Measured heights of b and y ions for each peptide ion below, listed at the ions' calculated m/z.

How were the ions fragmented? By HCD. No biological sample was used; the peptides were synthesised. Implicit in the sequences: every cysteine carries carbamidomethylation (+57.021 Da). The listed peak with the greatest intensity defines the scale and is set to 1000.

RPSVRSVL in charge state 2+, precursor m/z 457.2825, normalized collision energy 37
132.102 (178) [y1] 231.170 (40) [y2]
254.161 (52) [b2] 298.685 (261) [b5^2]
341.193 (56) [b3] 342.201 (161) [b6^2]
379.232 (113) [y7^2] 391.735 (127) [b7^2]
440.262 (217) [b4] 474.303 (24) [y4]
573.372 (65) [y5] 660.404 (265) [y6]
757.457 (1000) [y7]

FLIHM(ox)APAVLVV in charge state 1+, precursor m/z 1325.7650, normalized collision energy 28
511.303 (312) [b4] 658.338 (448) [b5]
668.434 (142) [y7] 729.375 (1000) [b6]
952.528 (274) [y9] 996.534 (454) [b9]
1109.618 (405) [b10] 1208.686 (498) [b11]

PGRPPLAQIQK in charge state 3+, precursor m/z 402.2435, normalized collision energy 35
147.113 (993) [y1] 155.081 (499) [b2]
204.621 (338) [b4^2] 253.148 (414) [b5^2]
275.171 (270) [y2] 309.690 (377) [b6^2]
311.183 (257) [b3] 345.208 (372) [b7^2]
388.255 (248) [y3] 408.235 (224) [b4]
409.238 (1000) [b8^2] 516.314 (98) [y4]
554.335 (672) [y10^2] 587.351 (286) [y5]
618.372 (372) [b6] 689.409 (656) [b7]
817.468 (786) [b8]

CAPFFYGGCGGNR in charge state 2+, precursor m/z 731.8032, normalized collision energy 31
175.119 (74) [y1] 232.075 (339) [b2]
289.162 (10) [y2] 329.128 (163) [b3]
346.183 (7) [y3] 403.205 (61) [y4]
420.674 (9) [y8^2] 476.196 (43) [b4]
494.209 (29) [y9^2] 563.235 (51) [y5]
567.743 (10) [y10^2] 616.269 (422) [y11^2]
620.257 (168) [y6] 623.265 (31) [b5]
651.788 (24) [y12^2] 677.278 (854) [y7]
840.342 (974) [y8] 987.410 (995) [y9]
1134.479 (321) [y10] 1231.531 (1000) [y11]

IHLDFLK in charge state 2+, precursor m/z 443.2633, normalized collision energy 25
147.113 (119) [y1] 251.150 (292) [b2]
260.197 (38) [y2] 364.234 (46) [b3]
386.721 (1000) [y6^2] 407.265 (80) [y3]
479.261 (55) [b4] 522.292 (71) [y4]
626.330 (139) [b5] 635.376 (584) [y5]
739.414 (80) [b6] 772.435 (118) [y6]

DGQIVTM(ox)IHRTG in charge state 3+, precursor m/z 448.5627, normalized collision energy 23
173.056 (171) [b2] 177.087 (19) [y2]
292.169 (14) [y5^2] 301.114 (308) [b3]
333.188 (75) [y3] 365.687 (52) [y6^2]
414.198 (51) [b4] 416.211 (419) [y7^2]
465.745 (1000) [y8^2] 470.247 (74) [y4]
522.287 (838) [y9^2] 583.331 (47) [y5]
586.316 (92) [y10^2] 614.827 (37) [y11^2]
730.366 (36) [y6] 831.414 (55) [y7]

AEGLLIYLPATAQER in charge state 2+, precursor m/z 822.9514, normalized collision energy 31
175.119 (59) [y1] 201.087 (91) [b2]
258.108 (295) [b3] 304.162 (10) [y2]
371.193 (257) [b4] 386.701 (16) [y7^2]
432.220 (15) [y3] 443.243 (6) [y8^2]
484.277 (259) [b5] 503.257 (19) [y4]
597.361 (91) [b6] 604.305 (20) [y5]
675.342 (21) [y6] 760.424 (83) [b7]
772.395 (1000) [y7] 873.508 (15) [b8]
885.479 (347) [y8] 1048.542 (749) [y9]
1161.626 (349) [y10] 1274.710 (161) [y11]
1444.816 (12) [y13]

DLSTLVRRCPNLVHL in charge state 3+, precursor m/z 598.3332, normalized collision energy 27
132.102 (357) [y1] 229.118 (126) [b2]
269.161 (250) [y2] 368.229 (31) [y3]
551.295 (37) [b9^2] 713.385 (160) [b12^2]
762.919 (1000) [b13^2] 782.941 (160) [y13^2]
831.449 (359) [b14^2]

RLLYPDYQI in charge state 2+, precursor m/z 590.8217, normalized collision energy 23
132.102 (373) [y1] 260.160 (181) [y2]
379.713 (73) [b6^2] 383.277 (142) [b3]
423.224 (39) [y3] 461.245 (223) [b7^2]
525.274 (287) [b8^2] 546.340 (1000) [b4]
635.304 (325) [y5] 758.420 (975) [b6]
798.367 (54) [y6] 921.483 (706) [b7]
1049.542 (495) [b8]

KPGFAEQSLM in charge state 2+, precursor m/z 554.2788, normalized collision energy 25
150.058 (1000) [y1] 226.155 (27) [b2]
263.142 (401) [y2] 350.174 (41) [y3]
379.695 (56) [b7^2] 423.211 (198) [b8^2]
430.245 (62) [b4] 478.233 (29) [y4]
479.753 (209) [b9^2] 501.282 (46) [b5]
758.383 (233) [b7] 845.415 (921) [b8]
958.499 (765) [b9]

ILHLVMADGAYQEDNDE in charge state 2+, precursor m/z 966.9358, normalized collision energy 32
148.060 (41) [y1] 263.087 (221) [y2]
364.234 (763) [b3] 377.130 (74) [y3]
477.318 (607) [b4] 576.387 (759) [b5]
621.200 (103) [y5] 707.427 (432) [b6]
749.258 (76) [y6] 778.464 (340) [b7]
893.491 (289) [b8] 912.322 (73) [y7]
950.513 (484) [b9] 1021.550 (1000) [b10]
1184.613 (388) [b11] 1312.672 (232) [b12]
1441.714 (93) [b13]